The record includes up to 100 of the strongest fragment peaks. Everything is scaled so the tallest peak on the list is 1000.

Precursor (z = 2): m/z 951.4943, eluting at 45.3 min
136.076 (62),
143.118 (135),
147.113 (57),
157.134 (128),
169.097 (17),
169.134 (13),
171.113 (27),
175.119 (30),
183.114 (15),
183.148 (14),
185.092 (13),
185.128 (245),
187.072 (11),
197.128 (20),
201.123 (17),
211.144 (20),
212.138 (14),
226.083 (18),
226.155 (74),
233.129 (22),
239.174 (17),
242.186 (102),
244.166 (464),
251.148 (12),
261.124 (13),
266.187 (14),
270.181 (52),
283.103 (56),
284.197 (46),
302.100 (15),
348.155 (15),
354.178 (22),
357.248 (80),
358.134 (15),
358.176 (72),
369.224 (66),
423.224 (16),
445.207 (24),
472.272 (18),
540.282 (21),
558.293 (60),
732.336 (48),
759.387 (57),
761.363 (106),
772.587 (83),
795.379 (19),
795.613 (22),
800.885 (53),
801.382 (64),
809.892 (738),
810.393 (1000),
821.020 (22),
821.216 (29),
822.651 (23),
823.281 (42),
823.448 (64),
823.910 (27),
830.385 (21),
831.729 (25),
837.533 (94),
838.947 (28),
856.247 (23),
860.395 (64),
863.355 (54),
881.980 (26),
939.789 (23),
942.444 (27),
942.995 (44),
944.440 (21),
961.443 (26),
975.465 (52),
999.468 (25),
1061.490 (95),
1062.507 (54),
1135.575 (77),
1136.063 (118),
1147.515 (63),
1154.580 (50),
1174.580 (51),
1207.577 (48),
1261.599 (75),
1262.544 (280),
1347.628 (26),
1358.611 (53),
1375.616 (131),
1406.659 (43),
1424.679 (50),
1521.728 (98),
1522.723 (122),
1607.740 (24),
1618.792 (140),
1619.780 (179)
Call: AIVPPYSLC[Propionamide]QTGEDLPK
Estimated probability: 0.75
Precursor neutral mass: 1900.974 Da
Peak labels:
147.113: y1
244.166: y2
357.248: y3
472.272: y4
759.387: y7
1061.490: y9
1174.580: y10
1261.599: y11
1424.679: y12
1521.728: y13
761.363: y13++
1618.792: y14
809.892: y14++
185.128: b2
284.197: b3
226.155: y2-H2O
1406.659: y12-H2O
800.885: y14-H2O++
801.382: y14-NH3++
266.187: b3-H2O
157.134: a2
302.100: internal GED
348.155: internal PYS
358.176: internal PPY
445.207: internal PPYS
558.293: internal PPYSL
732.336: internal PPYSLC[Propionamide]
136.076: Imm-Y
810.393: y14++ M+1
1522.723: y13 M+1

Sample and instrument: The specimen is from Homo sapiens. Sample conditions: strain: HEK293T; material: cells; treatment: paclitaxel (mitotic arrest); time: mitosis; medium: DMEM with 10% fetal bovine serum; extract: anti-FLAG immunoprecipitation, in-gel digest. Protease used: trypsin. Run on Q Exactive HF, fragmented with HCD.